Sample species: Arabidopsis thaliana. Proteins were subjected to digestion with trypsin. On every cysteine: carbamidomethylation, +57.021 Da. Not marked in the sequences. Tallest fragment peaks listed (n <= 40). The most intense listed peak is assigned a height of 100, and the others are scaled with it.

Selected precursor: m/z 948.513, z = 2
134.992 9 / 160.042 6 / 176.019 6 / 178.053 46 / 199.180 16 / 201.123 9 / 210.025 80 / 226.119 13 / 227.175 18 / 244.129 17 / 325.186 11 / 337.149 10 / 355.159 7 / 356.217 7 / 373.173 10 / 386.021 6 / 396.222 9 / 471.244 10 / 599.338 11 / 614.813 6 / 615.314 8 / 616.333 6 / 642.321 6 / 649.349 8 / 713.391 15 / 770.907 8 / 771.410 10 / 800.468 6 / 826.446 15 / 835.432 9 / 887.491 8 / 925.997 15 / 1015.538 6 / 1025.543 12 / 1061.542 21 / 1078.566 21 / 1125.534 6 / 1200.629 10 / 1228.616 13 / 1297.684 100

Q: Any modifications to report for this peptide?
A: No.

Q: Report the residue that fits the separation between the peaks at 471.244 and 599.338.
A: The residue matching the gap of 128.094 is lysine (K), residue mass 128.095.

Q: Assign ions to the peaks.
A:
199.180,a2
227.175,b2
244.129,DK internal
355.159,EDK-H2O internal
356.217,b3
373.173,EDK internal
471.244,b4
599.338,b5
616.333,y6
649.349,y13++
713.391,y14++
770.907,y15++
771.410,y15++ isotope
800.468,y8
835.432,y16++
887.491,y9
1200.629,y12
1297.684,y13

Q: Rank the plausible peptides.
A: LLEDKPGQQSAIAGLEAR 99%

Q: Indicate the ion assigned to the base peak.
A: The signal at m/z 1297.684 is annotated y13: the last 13 residues (PGQQSAIAGLEAR), charge 1+.